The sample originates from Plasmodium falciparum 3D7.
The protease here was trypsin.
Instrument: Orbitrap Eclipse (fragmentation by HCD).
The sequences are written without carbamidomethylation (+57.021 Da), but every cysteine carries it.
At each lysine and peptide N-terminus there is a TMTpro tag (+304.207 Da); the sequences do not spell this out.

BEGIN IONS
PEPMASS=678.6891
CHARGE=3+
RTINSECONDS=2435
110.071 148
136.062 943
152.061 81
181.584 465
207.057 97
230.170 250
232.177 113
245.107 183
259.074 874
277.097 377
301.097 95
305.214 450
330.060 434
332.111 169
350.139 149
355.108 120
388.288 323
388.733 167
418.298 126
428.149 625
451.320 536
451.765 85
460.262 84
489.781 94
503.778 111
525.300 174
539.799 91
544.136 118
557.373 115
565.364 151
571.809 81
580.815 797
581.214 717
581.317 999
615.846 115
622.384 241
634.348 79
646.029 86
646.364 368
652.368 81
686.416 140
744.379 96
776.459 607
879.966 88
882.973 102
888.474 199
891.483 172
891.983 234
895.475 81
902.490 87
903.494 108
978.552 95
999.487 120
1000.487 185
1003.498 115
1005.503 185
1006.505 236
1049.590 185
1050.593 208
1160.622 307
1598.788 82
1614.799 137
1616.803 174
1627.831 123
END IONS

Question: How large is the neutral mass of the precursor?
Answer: Evaluating 3 × (m/z − 1.00728) gives 2033.045 Da.

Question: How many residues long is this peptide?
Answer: Number of residues: 13.

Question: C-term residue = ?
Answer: Lysine, i.e. K.

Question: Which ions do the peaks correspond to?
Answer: 305.214 is whole tag; 388.733 is y(5) 2+; 418.298 is b(1); 451.320 is y(1); 460.262 is b(5) 2+; 503.778 is b(6) 2+; 557.373 is b(2)-NH3; 565.364 is y(2); 580.815 is b(8)-H3PO4 2+; 581.317 is b(8)-H3PO4 2+ M+1; 622.384 is y(3); 646.029 is precursor-H3PO4 3+; 686.416 is b(3)-NH3; 776.459 is y(5); 902.490 is b(5)-NH3; 1160.622 is b(8)-H3PO4

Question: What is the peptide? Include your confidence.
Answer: LRESESAT[+79.9663]PGGNK
How sure: 0.95
Also possible: none close